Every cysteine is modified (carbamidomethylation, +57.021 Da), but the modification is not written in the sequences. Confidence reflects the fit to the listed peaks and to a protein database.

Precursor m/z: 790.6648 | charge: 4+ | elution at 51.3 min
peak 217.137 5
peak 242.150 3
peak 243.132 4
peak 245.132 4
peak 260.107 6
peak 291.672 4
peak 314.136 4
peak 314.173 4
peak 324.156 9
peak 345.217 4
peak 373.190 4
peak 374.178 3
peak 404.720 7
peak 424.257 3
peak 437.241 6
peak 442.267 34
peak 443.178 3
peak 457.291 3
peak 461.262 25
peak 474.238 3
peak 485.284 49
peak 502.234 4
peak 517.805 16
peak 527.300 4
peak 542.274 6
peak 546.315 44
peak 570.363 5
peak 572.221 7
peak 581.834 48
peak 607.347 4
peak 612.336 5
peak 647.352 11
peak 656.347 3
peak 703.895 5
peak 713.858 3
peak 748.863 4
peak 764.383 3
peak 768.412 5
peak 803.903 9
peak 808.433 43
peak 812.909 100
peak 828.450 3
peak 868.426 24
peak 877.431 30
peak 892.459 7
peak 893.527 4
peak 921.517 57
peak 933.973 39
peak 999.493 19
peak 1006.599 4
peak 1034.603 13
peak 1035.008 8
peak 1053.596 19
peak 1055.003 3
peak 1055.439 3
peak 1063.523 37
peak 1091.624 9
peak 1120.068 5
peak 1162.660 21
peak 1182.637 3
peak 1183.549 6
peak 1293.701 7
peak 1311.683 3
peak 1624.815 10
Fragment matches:
345.217  y3 +PTK
442.267  y4 +P
570.363  y5 +K
828.450  y7 +EE
1053.596  y9 +PK
527.300  y9(2+)
1182.637  y10 +E
1311.683  y11 +E
656.347  y11(2+)
713.858  y12(2+) +D
764.383  y13(2+) +T
1624.815  y14 +P
812.909  y14(2+)
542.274  y14(3+)
877.431  y15(2+) +E
933.973  y16(2+) +L
999.493  y17(2+) +M
1035.008  y18(2+) +A
1063.523  y19(2+) +G
1120.068  y20(2+) +I
892.459  y24(3+)
485.284  b4
291.672  b5(2+) +P
808.433  b7 +PE
404.720  b7(2+)
921.517  b8 +L
461.262  b8(2+)
1034.603  b9 +I
517.805  b9(2+)
1091.624  b10 +G
546.315  b10(2+)
1162.660  b11 +A
581.834  b11(2+)
1293.701  b12 +M
647.352  b12(2+)
703.895  b13(2+) +L
768.412  b14(2+) +E
424.257  y4-18
803.903  y14-18(2+)
868.426  y15-18(2+)
1055.003  y19-17(2+)
457.291  a4
893.527  a8
217.137  internal-ML-28
242.150  internal-LQ
243.132  internal-EL
245.132  internal-ML
260.107  internal-GAM
314.136  internal-PTD
324.156  internal-PPE
373.190  internal-IGAM
374.178  internal-MLE
437.241  internal-PPEL
443.178  internal-EPTD
572.221  internal-PTDEE
607.347  internal-PPELIG
612.336  internal-PKEEK
Suggested sequence: RSLQPPELIGAMLEPTDEEPKEEKPPTK
Reliability: 99%
Modifications: none
Chemical formula: C138H227N35O47S
Calculated mass: 3158.6169 Da
Precursor error: +4.2 ppm
Explained intensity: 97%
Cleavages seen: 19 of 27

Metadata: Sample source (organism): Homo sapiens. Digestion was done with trypsin. Fragmentation technique: HCD.